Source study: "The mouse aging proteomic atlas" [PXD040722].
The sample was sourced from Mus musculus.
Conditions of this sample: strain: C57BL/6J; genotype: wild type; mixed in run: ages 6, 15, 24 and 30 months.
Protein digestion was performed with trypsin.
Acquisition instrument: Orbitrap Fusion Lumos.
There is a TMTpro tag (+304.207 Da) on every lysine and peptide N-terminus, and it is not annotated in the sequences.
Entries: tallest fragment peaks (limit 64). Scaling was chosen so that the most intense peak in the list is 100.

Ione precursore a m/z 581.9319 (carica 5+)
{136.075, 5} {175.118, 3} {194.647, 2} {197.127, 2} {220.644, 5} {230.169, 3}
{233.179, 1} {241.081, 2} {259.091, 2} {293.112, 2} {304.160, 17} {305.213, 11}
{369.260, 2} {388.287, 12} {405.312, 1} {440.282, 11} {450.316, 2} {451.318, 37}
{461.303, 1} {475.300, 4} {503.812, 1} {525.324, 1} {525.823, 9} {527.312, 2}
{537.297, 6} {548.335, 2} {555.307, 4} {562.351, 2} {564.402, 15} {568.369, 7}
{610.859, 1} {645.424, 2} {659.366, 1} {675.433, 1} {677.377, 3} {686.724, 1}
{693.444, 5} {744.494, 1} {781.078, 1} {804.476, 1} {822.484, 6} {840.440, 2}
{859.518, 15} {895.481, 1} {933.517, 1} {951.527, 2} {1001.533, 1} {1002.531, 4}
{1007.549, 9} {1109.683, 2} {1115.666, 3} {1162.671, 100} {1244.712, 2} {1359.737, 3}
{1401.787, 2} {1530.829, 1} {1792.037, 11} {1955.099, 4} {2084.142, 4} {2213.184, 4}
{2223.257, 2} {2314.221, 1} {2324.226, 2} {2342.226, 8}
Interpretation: YSQKEDKYEEEIK
Confidence: very high, 99%
Competing matches: -
Molecular formula: C106[13C]28H213N21[15N]8O40; Theoretical neutral mass: 2904.6227 Da; Error: +0.2 ppm; Intensity explained: 42%; Bonds covered: 11 of 12; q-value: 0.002; Precursor neutral mass: 2904.623 Da
Fragment matches:
{136.075, 5} [imm(Y)] {175.118, 3} [?] {194.647, 2} [?] {197.127, 2} [?] {220.644, 5} [?] {230.169, 3} [?]
{233.179, 1} [?] {241.081, 2} [?] {259.091, 2} [?] {293.112, 2} [?] {304.160, 17} [?] {305.213, 11} [tag ion]
{369.260, 2} [?] {388.287, 12} [?] {405.312, 1} [?] {440.282, 11} [a1] {450.316, 2} [?] {451.318, 37} [y1]
{461.303, 1} [?] {475.300, 4} [?] {503.812, 1} [?] {525.324, 1} [?] {525.823, 9} [?] {527.312, 2} [a2]
{537.297, 6} [b2-H2O] {548.335, 2} [?] {555.307, 4} [b2] {562.351, 2} [?] {564.402, 15} [y2] {568.369, 7} [?]
{610.859, 1} [?] {645.424, 2} [?] {659.366, 1} [internal-KED-H2O] {675.433, 1} [y3-H2O] {677.377, 3} [internal-KED] {686.724, 1} [?]
{693.444, 5} [y3] {744.494, 1} [?] {781.078, 1} [?] {804.476, 1} [y4-H2O] {822.484, 6} [y4] {840.440, 2} [internal-EDKY]
{859.518, 15} [?] {895.481, 1} [?] {933.517, 1} [y5-H2O] {951.527, 2} [y5] {1001.533, 1} [?] {1002.531, 4} [?]
{1007.549, 9} [?] {1109.683, 2} [internal-KEDK] {1115.666, 3} [b4] {1162.671, 100} [?] {1244.712, 2} [b5] {1359.737, 3} [b6]
{1401.787, 2} [?] {1530.829, 1} [?] {1792.037, 11} [b7] {1955.099, 4} [b8] {2084.142, 4} [b9] {2213.184, 4} [b10]
{2223.257, 2} [y10] {2314.221, 1} [a11] {2324.226, 2} [b11-H2O] {2342.226, 8} [b11]